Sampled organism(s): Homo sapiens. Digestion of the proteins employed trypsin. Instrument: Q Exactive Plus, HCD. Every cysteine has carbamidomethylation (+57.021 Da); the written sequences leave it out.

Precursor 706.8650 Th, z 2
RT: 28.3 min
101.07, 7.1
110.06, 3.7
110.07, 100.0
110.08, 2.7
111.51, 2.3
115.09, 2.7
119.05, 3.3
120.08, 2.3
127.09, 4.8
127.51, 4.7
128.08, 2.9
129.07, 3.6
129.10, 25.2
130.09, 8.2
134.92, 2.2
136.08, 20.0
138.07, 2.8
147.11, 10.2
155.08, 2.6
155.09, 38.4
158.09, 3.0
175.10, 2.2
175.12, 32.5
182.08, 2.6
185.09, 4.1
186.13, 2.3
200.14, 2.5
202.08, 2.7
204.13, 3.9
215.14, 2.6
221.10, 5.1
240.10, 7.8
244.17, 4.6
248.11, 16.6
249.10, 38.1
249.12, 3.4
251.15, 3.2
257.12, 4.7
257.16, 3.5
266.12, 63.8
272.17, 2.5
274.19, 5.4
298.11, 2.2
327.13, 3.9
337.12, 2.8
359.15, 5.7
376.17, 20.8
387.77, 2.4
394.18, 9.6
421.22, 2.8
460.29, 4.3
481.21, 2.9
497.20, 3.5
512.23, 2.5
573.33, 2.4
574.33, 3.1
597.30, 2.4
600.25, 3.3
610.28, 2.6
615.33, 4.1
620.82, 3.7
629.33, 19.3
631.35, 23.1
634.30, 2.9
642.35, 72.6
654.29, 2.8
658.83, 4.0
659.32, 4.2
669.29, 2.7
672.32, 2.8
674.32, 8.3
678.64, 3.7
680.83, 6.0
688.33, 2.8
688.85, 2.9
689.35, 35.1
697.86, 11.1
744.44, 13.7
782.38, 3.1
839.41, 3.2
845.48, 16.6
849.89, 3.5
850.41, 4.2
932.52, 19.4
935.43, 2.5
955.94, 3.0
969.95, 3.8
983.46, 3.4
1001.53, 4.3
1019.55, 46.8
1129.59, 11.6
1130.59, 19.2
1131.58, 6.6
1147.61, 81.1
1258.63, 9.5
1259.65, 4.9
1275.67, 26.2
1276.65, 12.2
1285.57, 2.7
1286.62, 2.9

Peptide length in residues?
Residues: 13.

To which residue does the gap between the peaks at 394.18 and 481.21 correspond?
Difference 87.03, in line with serine (S) (residue mass 87.03).

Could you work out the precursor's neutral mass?
It is 1411.715 Da, since (m/z − 1.00728) × 2 gives that value.

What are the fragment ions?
{"imm(Q)": 101.07, "imm(H)": 110.07, "y1-NH3": 158.09, "y1": 175.12, "int(NS)": 202.08, "int(TL)": 215.14, "b2-H2O": 248.11, "b2-NH3": 249.10, "int(QQ)": 257.12, "y2-NH3": 257.16, "b2": 266.12, "y2": 274.19, "b3-H2O": 376.17, "b3": 394.18, "y4": 460.29, "b4": 481.21, "b10-NH3 2+": 512.23, "y5": 574.33, "y12-H2O 2+": 629.33, "y6": 631.35, "b6": 669.29, "precursor-H2O 2+": 697.86, "y7": 744.44, "b7": 782.38, "y8": 845.48, "y9": 932.52, "b9-H2O": 935.43, "y10-H2O": 1001.53, "y10": 1019.55, "y11-H2O": 1129.59, "y11-NH3": 1130.59, "y11": 1147.61, "y12-NH3": 1258.63, "y12": 1275.67}

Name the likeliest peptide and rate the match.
{"HQQSSTLGNSVVR": 0.99}

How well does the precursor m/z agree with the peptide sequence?
Calculation gives m/z 706.8657, hence an error of -0.9 ppm.

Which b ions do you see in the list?
b2, b3, b4, b6 and b7.

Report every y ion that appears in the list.
y1, y2, y4, y5, y6, y7, y8, y9, y10, y11 and y12.